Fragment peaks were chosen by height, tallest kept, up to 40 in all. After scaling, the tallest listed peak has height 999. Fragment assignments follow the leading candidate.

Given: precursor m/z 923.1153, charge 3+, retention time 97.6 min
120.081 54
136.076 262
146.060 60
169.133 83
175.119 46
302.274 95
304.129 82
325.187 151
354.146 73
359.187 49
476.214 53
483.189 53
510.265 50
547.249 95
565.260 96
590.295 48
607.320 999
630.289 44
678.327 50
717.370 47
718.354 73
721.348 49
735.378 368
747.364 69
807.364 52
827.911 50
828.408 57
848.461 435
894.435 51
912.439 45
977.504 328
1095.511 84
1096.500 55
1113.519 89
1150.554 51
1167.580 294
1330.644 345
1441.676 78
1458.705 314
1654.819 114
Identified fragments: imm(F) at 120.081, imm(Y) at 136.076, y1 at 175.119, b3-H2O at 304.129, int. PVQ at 325.187, int. YW[Trp->Kynurenin] at 354.146, y6-H2O++ at 359.187, int. YW[Trp->Kynurenin]E at 483.189, y4 at 510.265, b6-H2O at 547.249, b6 at 565.260, y5-NH3 at 590.295, y5 at 607.320, int. PVQYW[Trp->Kynurenin] at 678.327, y6-H2O at 717.370, y6-NH3 at 718.354, y11-NH3++ at 721.348, y6 at 735.378, b8-H2O at 747.364, int. PVQYW[Trp->Kynurenin]E at 807.364, y13++ at 827.911, y13++ M+1 at 828.408, y7 at 848.461, b9-H2O at 894.435, b9 at 912.439, y8 at 977.504, b11-H2O at 1095.511, b11-NH3 at 1096.500, b11 at 1113.519, y9-NH3 at 1150.554, y9 at 1167.580, y10 at 1330.644, y11-NH3 at 1441.676, y11 at 1458.705, y13 at 1654.819
Proposed sequence: ASYSGVSLFSNPVQYW[Trp->Kynurenin]EIQPSTFR (probable)
Matched intensity: 94%
Bond coverage: 12 of 23
Protein match: Decorin (DCN, P07585)
Species: Homo sapiens
Observed mass: 2766.324 Da
Order not shown by the fragments: A1-V6, S7-F9, S10-N11, P12-V13, S21-F23

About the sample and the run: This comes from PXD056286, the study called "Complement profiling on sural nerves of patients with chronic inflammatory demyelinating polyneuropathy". Organism: Homo sapiens. Recorded for this sample: material: sural nerve. Enzyme used for proteolysis: trypsin. These are HCD spectra acquired on Q Exactive HF.